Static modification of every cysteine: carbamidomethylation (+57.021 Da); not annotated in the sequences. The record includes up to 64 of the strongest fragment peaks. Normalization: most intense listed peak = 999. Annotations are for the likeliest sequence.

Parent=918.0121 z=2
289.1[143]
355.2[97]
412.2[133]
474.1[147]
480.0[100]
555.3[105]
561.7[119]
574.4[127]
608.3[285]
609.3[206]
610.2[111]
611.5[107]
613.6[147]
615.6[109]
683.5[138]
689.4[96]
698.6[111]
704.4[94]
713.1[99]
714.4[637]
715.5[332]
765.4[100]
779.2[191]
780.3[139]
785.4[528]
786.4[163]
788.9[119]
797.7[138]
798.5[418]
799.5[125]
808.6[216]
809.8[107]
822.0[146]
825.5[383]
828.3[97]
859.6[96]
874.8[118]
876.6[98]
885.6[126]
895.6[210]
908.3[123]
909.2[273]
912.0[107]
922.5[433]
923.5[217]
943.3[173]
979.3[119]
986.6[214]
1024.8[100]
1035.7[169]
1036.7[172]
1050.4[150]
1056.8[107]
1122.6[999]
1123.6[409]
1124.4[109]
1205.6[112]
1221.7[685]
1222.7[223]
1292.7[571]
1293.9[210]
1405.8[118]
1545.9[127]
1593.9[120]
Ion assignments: 714.4 (y6), 785.4 (y7), 922.5 (y8), 1035.7 (y9), 1122.6 (y10), 1221.7 (y11), 611.5 (y11++), 1292.7 (y12), 1405.8 (y13), 1593.9 (y15), 797.7 (y15++), 412.2 (b4-H2O), 895.6 (b9-H2O), 885.6 (a9), 909.2 (parent-H2O++), 715.5 (y6 13C), 786.4 (y7 13C), 923.5 (y8 13C), 1123.6 (y10 13C), 1222.7 (y11 13C), 1293.9 (y12 13C)
Interpretation: LQSTLAVSLHAPNQSLR (secure)
Chemical formula: C79H135N25O25
Theoretical neutral mass: 1834.0061 Da
Precursor mass error: +1.9 ppm
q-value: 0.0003
Taxon: Arabidopsis thaliana
Measured neutral mass: 1834.010 Da

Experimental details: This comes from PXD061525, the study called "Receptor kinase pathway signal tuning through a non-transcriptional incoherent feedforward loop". The biological material was derived from Arabidopsis thaliana. Conditions of this sample: treatment: CLE45 peptide; material: roots; dose: 20 nM; time: 3 h treatment; extract: anti-GFP immunoprecipitate, gel lane 15-250 kDa. Cleaved with trypsin. The peptides were measured on Orbitrap Fusion. Fragment masses are of low resolution, good to about 0.5 m/z.